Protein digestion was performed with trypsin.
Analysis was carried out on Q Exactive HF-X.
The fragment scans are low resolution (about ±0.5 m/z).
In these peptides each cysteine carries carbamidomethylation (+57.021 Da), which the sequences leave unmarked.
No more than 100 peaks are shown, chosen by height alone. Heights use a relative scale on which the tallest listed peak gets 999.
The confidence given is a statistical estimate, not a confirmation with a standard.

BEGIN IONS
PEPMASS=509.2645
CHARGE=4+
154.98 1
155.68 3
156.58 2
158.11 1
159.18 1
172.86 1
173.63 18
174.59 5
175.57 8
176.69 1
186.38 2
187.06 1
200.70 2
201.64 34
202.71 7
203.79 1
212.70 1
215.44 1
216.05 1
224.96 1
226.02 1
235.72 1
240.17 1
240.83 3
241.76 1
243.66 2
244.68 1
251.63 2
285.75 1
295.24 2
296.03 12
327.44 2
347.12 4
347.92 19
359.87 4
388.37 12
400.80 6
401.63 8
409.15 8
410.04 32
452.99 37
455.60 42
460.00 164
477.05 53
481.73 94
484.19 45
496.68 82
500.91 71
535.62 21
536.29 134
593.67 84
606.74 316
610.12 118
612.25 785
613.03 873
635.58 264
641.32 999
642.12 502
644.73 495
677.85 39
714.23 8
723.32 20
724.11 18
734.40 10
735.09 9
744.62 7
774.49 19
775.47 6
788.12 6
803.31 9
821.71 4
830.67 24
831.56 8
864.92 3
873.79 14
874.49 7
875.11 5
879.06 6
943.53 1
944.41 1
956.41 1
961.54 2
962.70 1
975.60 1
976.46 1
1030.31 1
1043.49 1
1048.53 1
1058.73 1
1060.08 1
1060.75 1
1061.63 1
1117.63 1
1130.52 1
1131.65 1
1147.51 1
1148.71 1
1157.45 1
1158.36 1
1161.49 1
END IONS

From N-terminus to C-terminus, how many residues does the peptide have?
Residues: 20.

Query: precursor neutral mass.
A neutral mass of 2033.029 Da follows from (m/z − 1.00728) × 4.

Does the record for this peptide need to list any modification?
None to report.

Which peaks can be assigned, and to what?
452.99,b9 2+
535.62,y15 3+
612.25,y18 3+
641.32,y19 3+
677.85,y13 2+

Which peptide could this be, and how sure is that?
LSGGDHLHSGTVVGKLEGDR
ID confidence: confident, 99%